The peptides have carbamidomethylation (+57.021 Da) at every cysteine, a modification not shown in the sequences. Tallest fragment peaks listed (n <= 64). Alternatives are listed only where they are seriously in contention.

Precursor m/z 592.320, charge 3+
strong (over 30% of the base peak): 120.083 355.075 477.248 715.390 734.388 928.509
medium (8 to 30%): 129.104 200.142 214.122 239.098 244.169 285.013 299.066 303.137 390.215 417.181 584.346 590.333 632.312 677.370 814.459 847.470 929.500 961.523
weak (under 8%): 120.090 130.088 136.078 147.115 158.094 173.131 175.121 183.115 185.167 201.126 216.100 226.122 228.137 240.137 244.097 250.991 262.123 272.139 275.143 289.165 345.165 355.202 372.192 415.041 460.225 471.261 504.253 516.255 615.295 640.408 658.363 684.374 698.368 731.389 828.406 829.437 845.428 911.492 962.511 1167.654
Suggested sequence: KNEVLMVNIGSLSTGGR
Assignment confidence: 90%
PTMs: none
Formula: C74H131N23O25S
Matched intensity: 55%
Bonds covered: 13 of 16
Neutral mass: 1773.938 Da
Order taken from the database: K1-E3
Identified fragments:
175.121: y1
289.165: y3
390.215: y4
477.248: y5
590.333: y6
677.370: y7
734.388: y8
847.470: y9
961.523: y10
372.192: b3
471.261: b4
584.346: b5
715.390: b6
814.459: b7
928.509: b8
158.094: y1-NH3
272.139: y3-NH3
460.225: y5-NH3
226.122: b2-NH3
698.368: b6-NH3
684.374: b13-H2O(2+)
173.131: int SL-CO
183.115: int SL-H2O
200.142: int NI-CO
201.126: int SL
214.122: int VN
216.100: int TGG
228.137: int NI
244.097: int NE
345.165: int MVN

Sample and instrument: The origin of the sample is Homo sapiens. The fragments were produced by HCD.